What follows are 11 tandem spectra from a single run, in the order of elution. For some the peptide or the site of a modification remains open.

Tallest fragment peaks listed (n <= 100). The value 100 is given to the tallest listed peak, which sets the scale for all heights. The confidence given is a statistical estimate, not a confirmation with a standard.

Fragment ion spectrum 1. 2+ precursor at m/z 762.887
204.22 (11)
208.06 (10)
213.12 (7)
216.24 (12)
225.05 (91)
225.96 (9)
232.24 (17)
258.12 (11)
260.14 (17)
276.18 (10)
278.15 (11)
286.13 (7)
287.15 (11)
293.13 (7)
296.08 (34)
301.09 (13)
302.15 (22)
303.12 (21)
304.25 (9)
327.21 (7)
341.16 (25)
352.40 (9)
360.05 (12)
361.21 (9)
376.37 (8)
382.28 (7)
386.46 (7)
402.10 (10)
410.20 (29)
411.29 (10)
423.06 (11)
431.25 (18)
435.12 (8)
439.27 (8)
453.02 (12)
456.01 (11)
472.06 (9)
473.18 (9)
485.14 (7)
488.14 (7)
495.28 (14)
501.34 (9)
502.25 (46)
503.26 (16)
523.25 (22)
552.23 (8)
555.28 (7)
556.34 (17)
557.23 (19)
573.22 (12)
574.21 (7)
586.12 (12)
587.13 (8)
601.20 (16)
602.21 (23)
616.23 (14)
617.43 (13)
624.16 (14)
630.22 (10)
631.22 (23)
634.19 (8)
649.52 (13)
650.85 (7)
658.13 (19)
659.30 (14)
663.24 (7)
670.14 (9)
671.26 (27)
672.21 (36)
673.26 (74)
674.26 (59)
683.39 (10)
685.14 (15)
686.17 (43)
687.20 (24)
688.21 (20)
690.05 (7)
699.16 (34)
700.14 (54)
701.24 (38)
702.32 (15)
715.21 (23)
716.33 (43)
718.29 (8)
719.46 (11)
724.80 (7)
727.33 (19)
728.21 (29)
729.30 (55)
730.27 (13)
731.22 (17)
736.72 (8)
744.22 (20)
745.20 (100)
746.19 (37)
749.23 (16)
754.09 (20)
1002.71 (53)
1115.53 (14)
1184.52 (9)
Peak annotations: 204.22 y2; 341.16 y3; 555.28 y5; 749.23 y7; 502.25 y10^2+; 1115.53 y11; 650.85 y13^2+; 719.46 y14^2+; 225.05 b2; 296.08 b3; 410.20 b4; 523.25 b5; 663.24 b7; 1184.52 b12; 278.15 b3-H2O; 382.28 a4; 495.28 a5; 552.23 a6; 754.09 prec-H2O^2+; 411.29 b4 M+1
Best match: SHANIGT(-h2o)IGHVDHGK (prob. 80%)
Observed mass: 1523.759 Da

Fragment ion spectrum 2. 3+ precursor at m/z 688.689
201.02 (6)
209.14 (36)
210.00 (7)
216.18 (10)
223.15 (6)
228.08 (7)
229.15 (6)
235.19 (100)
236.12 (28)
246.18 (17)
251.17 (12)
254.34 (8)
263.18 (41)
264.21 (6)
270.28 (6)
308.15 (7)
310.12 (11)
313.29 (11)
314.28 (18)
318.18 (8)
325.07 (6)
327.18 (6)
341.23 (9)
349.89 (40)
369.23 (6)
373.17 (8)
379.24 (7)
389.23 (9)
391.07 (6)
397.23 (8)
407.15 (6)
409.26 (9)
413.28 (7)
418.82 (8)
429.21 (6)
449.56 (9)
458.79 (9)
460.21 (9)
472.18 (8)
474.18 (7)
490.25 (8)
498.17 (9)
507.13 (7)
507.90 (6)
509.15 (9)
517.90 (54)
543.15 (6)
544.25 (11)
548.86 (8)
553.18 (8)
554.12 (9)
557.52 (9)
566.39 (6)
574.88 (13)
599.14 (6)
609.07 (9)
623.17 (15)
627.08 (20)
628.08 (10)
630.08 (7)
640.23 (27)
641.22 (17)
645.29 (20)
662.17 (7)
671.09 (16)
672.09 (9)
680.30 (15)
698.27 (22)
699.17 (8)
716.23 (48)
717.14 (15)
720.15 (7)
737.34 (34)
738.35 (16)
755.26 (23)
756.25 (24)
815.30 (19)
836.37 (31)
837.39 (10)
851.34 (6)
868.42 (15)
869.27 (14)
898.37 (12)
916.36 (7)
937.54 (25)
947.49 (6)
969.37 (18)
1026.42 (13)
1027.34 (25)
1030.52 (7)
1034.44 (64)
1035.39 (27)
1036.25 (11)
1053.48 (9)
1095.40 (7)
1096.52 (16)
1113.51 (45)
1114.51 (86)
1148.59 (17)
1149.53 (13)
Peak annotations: 373.17 y2; 623.17 y4; 737.34 y5; 836.37 y6; 418.82 y6^2+; 937.54 y7; 1034.44 y8; 517.90 y8^2+; 1148.59 y9; 574.88 y9^2+; 209.14 b2; 310.12 b3; 397.23 b4; 544.25 b5; 645.29 b6; 716.23 b7; 815.30 b8; 916.36 b9; 458.79 b9^2+; 1030.52 b10; 698.27 b7-H2O; 898.37 b9-H2O; 699.17 b7-H2O M+1; 717.14 b7 M+1; 738.35 y5 M+1; 837.39 y6 M+1; 1035.39 y8 M+1; 1149.53 y9 M+1
Best match: HATSFTAVTNPTVNSYK(but)R (prob. 70%)
Observed mass: 2063.045 Da

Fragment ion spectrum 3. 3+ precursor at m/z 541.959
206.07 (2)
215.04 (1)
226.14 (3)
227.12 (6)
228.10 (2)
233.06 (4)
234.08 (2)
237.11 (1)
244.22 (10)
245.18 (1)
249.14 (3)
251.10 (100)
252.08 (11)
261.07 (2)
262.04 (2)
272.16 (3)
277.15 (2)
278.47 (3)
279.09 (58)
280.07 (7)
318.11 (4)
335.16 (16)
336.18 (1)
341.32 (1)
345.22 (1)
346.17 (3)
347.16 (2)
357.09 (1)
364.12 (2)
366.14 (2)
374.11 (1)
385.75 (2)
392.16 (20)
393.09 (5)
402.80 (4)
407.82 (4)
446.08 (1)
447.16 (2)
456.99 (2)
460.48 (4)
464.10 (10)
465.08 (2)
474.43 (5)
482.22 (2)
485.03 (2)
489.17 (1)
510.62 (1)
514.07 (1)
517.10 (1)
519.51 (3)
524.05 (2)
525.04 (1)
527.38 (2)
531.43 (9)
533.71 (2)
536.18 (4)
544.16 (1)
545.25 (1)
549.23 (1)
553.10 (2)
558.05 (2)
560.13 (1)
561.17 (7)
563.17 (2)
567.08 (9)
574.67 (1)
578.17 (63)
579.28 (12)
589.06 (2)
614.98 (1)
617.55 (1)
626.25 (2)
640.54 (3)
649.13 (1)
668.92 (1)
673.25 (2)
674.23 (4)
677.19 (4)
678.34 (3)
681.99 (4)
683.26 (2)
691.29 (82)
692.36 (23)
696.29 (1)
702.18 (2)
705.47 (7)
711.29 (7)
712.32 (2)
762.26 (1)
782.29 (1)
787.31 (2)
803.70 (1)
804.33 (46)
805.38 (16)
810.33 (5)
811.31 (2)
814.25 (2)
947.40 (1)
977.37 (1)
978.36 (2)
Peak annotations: 244.22 y2; 677.19 y6; 407.82 y7^2+; 705.47 y12^2+; 711.29 b6; 810.33 b7; 531.43 b9^2+; 567.08 b10^2+; 691.29 b12^2+; 226.14 y2-H2O; 227.12 y2-NH3; 712.32 b6 M+1; 811.31 b7 M+1
Best match: TINRPEVHNAFTPK (prob. 99%)
Explained intensity: 21%
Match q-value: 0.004
Observed mass: 1622.855 Da

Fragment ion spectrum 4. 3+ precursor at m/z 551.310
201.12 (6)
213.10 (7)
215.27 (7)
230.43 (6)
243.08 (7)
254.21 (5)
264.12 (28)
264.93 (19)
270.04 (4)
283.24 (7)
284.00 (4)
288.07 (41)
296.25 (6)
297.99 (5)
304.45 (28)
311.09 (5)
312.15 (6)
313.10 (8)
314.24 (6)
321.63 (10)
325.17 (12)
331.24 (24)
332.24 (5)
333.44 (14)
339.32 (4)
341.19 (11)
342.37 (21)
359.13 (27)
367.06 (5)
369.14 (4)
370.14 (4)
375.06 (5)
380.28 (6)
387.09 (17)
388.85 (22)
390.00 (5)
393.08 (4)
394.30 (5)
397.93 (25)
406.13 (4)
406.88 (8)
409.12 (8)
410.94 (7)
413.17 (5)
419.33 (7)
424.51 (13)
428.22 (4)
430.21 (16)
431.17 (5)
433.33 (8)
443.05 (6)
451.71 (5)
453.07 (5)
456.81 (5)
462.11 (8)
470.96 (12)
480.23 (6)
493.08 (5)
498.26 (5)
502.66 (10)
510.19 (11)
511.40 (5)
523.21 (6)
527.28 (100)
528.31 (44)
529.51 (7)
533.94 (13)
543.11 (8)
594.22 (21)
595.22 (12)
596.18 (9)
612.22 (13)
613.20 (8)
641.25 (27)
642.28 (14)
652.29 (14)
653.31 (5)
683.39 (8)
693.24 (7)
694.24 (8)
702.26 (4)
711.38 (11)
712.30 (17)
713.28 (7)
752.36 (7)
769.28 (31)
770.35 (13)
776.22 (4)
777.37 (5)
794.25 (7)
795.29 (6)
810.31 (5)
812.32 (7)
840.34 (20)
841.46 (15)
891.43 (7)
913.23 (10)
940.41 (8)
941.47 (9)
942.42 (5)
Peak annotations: none made
Best match: unassigned
Observed mass: 1650.908 Da

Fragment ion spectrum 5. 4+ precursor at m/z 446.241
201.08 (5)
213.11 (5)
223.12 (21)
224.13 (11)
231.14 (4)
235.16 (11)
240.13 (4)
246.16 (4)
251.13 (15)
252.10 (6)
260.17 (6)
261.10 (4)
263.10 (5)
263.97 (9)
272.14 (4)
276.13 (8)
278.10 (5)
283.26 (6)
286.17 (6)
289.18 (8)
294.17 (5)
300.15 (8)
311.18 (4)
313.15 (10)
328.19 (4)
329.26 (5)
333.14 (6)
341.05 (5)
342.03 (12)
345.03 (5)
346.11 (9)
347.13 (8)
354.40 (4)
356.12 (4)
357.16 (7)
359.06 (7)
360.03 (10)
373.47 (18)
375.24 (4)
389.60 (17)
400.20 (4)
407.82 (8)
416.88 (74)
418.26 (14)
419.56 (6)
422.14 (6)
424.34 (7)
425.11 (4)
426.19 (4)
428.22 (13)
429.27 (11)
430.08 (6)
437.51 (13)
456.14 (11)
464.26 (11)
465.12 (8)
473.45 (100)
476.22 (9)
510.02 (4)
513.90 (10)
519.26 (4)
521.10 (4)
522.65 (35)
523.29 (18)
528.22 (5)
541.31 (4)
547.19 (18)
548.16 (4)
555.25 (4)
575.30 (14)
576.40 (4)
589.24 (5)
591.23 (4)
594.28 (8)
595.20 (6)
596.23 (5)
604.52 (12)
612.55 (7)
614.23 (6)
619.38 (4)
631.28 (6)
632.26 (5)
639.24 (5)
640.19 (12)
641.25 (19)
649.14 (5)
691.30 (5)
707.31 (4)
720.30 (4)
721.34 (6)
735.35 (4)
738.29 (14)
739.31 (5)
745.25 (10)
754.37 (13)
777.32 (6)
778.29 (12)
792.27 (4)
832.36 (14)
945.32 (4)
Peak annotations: 289.18 y3; 418.26 y4; 547.19 y5; 745.25 y6; 832.36 y7; 416.88 y7^2+; 473.45 y8^2+; 522.65 y9^2+; 604.52 y10^2+; 754.37 y13^2+; 276.13 b2; 476.22 b4; 575.30 b5; 738.29 b6; 519.26 b9^2+; 407.82 y7-H2O^2+; 513.90 y9-H2O^2+; 720.30 b6-H2O; 721.34 b6-NH3; 548.16 y5 M+1; 576.40 b5 M+1; 739.31 b6 M+1
Best match: FKAEVYVLSK(but)EEGGR (prob. 90%)
Explained intensity: 41%
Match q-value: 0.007
Observed mass: 1780.935 Da

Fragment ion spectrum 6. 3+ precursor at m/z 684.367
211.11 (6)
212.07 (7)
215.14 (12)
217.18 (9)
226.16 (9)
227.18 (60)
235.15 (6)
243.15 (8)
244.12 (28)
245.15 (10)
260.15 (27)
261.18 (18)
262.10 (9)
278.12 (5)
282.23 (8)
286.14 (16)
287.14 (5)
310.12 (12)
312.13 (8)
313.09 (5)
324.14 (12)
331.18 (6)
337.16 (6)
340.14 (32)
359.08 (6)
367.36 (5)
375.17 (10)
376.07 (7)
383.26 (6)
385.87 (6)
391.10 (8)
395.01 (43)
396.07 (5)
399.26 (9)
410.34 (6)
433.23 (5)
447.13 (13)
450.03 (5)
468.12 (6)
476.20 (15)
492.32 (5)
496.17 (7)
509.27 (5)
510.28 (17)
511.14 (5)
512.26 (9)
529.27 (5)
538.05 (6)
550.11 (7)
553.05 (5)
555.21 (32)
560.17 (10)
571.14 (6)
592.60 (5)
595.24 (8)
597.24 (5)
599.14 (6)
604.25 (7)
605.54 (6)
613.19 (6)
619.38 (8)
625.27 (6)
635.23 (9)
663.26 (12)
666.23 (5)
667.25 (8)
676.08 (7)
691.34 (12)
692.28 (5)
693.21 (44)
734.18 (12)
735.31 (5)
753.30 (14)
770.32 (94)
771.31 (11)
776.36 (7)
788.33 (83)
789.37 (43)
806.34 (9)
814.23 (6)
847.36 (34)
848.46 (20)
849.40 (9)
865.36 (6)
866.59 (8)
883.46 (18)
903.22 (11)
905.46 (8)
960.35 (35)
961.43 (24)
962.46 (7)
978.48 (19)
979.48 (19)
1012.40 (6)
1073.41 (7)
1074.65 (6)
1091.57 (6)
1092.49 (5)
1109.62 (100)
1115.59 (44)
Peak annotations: 262.10 y2; 375.17 y3; 476.20 y4; 604.25 y5; 691.34 y6; 788.33 y7; 960.35 y9; 1073.41 y10; 770.32 y14^2+; 399.26 b3; 512.26 b4; 776.36 b6; 847.36 b7; 978.48 b8; 1091.57 b9; 244.12 y2-H2O; 692.28 y6 M+1; 789.37 y7 M+1; 848.46 b7 M+1; 1092.49 b9 M+1
Best match: ISK(but)ITYAMIGDPSQTISR (prob. 85%)
Explained intensity: 32%
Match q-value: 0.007
Observed mass: 2050.079 Da

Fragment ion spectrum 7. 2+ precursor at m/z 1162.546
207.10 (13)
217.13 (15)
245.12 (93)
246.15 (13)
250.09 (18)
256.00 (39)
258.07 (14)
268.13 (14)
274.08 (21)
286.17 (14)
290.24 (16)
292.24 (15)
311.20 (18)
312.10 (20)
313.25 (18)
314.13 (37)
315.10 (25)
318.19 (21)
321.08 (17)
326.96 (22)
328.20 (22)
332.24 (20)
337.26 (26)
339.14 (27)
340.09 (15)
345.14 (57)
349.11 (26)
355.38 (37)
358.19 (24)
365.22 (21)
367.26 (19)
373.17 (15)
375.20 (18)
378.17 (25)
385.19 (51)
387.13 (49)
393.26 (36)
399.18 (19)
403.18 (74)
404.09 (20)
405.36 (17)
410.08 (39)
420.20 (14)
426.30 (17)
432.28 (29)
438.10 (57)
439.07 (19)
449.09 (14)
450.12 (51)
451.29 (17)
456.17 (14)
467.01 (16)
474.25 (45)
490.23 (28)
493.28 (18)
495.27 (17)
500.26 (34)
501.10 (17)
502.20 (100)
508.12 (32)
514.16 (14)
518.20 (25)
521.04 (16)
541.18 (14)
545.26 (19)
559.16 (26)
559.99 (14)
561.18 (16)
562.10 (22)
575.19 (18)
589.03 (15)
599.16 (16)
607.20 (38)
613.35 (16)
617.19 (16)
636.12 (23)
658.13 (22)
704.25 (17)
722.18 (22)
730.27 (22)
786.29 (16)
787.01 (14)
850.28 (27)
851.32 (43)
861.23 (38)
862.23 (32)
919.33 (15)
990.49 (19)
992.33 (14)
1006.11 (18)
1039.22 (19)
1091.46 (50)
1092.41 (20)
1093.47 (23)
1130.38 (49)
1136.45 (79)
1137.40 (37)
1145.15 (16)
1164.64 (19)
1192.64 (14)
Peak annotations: 432.28 y3; 545.26 y4; 730.27 y6; 990.49 y8; 1091.46 y9; 245.12 b2; 332.24 b3; 403.18 b4; 502.20 b5; 559.16 b6; 722.18 b7; 851.32 b8; 314.13 b3-H2O; 385.19 b4-H2O; 541.18 b6-H2O; 704.25 b7-H2O; 217.13 a2; 375.20 a4; 474.25 a5; 404.09 b4 M+1; 1092.41 y9 M+1
Best match: M(ox)PSAVGYQ(deam)PTLATEMGQLQER (prob. 85%); M(ox)PSAVGYQPTLATEMGQLQER selected as M+1 (prob. 10%)
Explained intensity: 29%
Observed mass: 2323.077 Da

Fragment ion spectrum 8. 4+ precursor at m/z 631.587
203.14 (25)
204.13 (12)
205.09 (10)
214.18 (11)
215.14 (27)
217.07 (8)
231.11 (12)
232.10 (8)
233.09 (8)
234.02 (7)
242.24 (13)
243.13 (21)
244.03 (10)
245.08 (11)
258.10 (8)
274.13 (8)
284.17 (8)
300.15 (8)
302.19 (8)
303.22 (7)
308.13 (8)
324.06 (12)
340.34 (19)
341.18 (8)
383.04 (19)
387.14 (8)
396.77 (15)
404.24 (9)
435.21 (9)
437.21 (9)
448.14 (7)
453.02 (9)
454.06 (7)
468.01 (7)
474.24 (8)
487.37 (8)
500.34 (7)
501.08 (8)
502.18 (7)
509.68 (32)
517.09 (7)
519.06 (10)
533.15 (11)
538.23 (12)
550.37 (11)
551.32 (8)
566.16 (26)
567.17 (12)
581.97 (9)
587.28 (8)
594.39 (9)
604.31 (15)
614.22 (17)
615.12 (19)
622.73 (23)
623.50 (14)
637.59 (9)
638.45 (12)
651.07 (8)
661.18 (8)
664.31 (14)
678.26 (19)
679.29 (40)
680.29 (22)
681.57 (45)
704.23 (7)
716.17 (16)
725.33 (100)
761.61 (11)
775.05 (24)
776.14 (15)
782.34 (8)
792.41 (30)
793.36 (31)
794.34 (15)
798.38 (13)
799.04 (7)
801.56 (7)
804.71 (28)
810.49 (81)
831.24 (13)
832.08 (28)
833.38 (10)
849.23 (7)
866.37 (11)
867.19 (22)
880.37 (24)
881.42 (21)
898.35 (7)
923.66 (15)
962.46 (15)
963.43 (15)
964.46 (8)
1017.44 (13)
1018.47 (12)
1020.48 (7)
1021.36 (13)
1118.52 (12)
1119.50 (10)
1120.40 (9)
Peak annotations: 274.13 y2; 387.14 y3; 474.24 y4; 678.26 y6; 793.36 y7; 880.37 y8; 1017.44 y9; 509.68 y9^2+; 594.39 y11^2+; 681.57 y13^2+; 725.33 y14^2+; 243.13 b2; 566.16 b5; 679.29 b6; 792.41 b7; 396.77 b7^2+; 962.46 b9; 581.97 b11^2+; 923.66 b18^2+; 604.31 y5-NH3; 215.14 a2 or b4^2+; 538.23 b10^2+ or a5; 866.37 y17^2+ or b17^2+; 567.17 b5 M+1; 680.29 b6 M+1; 794.34 y7 M+1
Best match: IEEGHLLIGLSSSGLHSN(deam)GFSLVR (prob. 98%)
Explained intensity: 39%
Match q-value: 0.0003
Observed mass: 2522.319 Da

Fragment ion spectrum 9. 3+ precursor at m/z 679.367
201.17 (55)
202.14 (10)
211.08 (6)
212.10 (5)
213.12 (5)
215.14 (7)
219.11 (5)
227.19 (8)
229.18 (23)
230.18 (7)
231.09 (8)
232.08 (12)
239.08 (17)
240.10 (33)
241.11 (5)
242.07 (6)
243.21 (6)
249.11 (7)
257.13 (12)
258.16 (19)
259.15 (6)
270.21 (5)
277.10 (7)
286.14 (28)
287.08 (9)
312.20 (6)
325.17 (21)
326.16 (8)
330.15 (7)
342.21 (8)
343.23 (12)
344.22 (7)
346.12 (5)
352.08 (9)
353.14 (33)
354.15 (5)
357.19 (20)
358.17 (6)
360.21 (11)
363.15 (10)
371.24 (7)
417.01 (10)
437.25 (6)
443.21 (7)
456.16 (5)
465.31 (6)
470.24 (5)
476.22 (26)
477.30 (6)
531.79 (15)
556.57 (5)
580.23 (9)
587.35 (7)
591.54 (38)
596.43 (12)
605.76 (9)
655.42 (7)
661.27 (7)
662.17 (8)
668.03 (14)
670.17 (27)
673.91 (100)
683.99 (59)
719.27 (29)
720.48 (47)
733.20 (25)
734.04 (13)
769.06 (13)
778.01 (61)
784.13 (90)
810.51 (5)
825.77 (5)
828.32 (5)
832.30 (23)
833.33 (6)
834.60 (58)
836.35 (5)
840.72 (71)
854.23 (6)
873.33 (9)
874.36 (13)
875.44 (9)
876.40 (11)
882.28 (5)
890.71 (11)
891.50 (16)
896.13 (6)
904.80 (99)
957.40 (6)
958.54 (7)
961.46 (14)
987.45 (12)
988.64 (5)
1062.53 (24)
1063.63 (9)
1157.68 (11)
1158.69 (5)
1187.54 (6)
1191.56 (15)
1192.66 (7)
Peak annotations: none made
Best match: unassigned
Observed mass: 2035.079 Da

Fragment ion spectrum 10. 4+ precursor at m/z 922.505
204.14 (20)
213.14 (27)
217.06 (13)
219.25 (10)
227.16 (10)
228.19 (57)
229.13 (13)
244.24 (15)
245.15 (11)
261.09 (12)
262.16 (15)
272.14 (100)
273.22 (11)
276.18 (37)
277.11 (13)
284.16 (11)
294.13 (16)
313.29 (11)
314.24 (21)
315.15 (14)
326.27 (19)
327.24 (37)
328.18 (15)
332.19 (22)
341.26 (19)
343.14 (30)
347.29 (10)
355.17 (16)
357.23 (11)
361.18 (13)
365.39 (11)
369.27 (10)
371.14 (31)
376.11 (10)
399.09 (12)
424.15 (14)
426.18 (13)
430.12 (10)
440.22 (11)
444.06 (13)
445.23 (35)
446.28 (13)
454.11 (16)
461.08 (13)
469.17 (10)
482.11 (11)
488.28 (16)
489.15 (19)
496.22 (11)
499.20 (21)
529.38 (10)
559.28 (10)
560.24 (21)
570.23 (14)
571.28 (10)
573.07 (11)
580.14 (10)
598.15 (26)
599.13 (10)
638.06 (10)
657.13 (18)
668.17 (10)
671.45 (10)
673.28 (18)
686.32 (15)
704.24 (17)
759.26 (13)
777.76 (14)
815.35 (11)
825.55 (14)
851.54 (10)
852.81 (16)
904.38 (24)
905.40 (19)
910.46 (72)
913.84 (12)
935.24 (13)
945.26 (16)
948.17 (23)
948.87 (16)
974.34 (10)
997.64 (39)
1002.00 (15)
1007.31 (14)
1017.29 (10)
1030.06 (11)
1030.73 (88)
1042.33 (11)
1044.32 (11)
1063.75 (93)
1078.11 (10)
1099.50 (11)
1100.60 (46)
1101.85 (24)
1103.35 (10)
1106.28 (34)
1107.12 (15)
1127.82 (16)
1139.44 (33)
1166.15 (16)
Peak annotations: 204.14 y2; 332.19 y3; 445.23 y4; 560.24 y5; 673.28 y6; 945.26 y17^2+; 910.46 y25^3+; 1106.28 y30^3+; 272.14 b3; 371.14 b4; 499.20 b5; 935.24 b18^2+; 343.14 a4; 446.28 y4 M+1
Best match: TGIVQVVFNPDVSKEALAIAEGIRNEYVLDIQGK selected as M+1 (prob. 85%); TGIVQVVFNPDVSKEALAIAEGIRN(deam)EYVLDIQGK (prob. 15%)
Explained intensity: 23%
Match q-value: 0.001
Observed mass: 3685.991 Da (M+1 peak)

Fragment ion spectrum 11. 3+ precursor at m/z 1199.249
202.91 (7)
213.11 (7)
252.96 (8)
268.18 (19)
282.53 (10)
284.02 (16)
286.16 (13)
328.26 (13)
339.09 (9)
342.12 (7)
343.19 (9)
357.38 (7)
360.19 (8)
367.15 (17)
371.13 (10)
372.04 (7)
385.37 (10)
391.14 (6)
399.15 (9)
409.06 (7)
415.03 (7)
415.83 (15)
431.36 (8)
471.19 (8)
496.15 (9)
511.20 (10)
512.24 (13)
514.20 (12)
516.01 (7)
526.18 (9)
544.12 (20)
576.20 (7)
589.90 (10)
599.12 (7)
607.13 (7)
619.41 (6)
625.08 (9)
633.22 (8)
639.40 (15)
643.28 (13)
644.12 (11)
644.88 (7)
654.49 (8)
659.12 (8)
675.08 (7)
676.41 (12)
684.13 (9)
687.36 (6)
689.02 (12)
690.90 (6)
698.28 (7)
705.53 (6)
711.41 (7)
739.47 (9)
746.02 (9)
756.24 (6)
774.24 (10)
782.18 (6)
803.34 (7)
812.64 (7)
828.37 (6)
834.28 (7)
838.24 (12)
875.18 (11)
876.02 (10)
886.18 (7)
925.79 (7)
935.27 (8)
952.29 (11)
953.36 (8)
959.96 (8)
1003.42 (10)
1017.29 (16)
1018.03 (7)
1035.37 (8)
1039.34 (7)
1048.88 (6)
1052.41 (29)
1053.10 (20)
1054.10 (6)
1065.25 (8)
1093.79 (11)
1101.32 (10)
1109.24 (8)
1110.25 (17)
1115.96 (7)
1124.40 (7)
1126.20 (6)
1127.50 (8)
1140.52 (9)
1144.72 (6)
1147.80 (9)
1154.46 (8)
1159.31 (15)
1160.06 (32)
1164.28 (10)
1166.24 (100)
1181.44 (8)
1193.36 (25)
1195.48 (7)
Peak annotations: 268.18 y5^2+; 589.90 y10^2+; 1053.10 y19^2+; 1160.06 y21^2+; 1166.24 y31^3+; 284.02 b3; 514.20 b5; 643.28 b6; 774.24 b7; 1164.28 b10; 828.37 y8-NH3; 367.15 b4-H2O; 496.15 b5-H2O; 756.24 b7-H2O; 1193.36 prec-H2O^3+
Best match: VPSTEEMYNIIVDALAVCPTDRFWVNPDCGLK (prob. 99%)
Explained intensity: 28%
Observed mass: 3594.725 Da

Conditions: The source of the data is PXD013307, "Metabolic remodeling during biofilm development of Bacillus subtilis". The sample was sourced from Bacillus subtilis subsp. subtilis NCIB 3610 = ATCC 6051 = DSM 10. Protein cleavage by trypsin. Precursor fragmentation: HCD. MS2 resolution: low (0.5 m/z tolerance).